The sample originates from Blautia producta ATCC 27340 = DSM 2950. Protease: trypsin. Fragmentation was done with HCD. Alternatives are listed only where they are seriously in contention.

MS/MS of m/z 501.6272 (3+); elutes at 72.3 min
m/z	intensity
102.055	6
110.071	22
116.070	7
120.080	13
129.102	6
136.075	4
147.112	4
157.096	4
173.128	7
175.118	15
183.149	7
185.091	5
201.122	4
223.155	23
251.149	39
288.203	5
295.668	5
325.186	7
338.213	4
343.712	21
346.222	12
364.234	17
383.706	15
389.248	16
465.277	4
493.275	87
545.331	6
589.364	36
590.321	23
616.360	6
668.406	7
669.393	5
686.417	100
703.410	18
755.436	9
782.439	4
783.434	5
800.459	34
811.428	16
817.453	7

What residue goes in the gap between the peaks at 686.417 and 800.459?
They sit 114.042 apart, and that matches asparagine (N) (residue mass 114.043).

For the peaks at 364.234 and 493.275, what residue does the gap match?
Gap 129.041: glutamate (E), residue mass 129.043.

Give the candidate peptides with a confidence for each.
#1 HIIEPINPSITLR	secure

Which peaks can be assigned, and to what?
m/z 686.417: y6
m/z 493.275: b4
m/z 251.149: b2
m/z 589.364: y5
m/z 800.459: y7
m/z 223.155: a2
m/z 110.071: imm. H
m/z 343.712: y6++
m/z 703.410: b6
m/z 364.234: b3
m/z 389.248: y3
m/z 175.118: y1
m/z 346.222: b3-H2O
m/z 668.406: y6-H2O
m/z 173.128: internal SI-CO
m/z 325.186: internal PIN
m/z 817.453: b7
m/z 102.055: imm. E
m/z 669.393: y6-NH3
m/z 783.434: y7-NH3
m/z 295.668: b5++
m/z 288.203: y2
m/z 185.091: internal PS
m/z 201.122: internal SI
m/z 157.096: internal PS-CO
m/z 465.277: a4

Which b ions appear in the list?
b2, b3, b4, b5, b6 and b7.

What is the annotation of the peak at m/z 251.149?
m/z 251.149: b2, the first 2 residues (HI), charge 1+.

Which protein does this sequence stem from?
YjcQ protein (GXM18_17965, A0ABX6JAQ3), residues 68 to 80.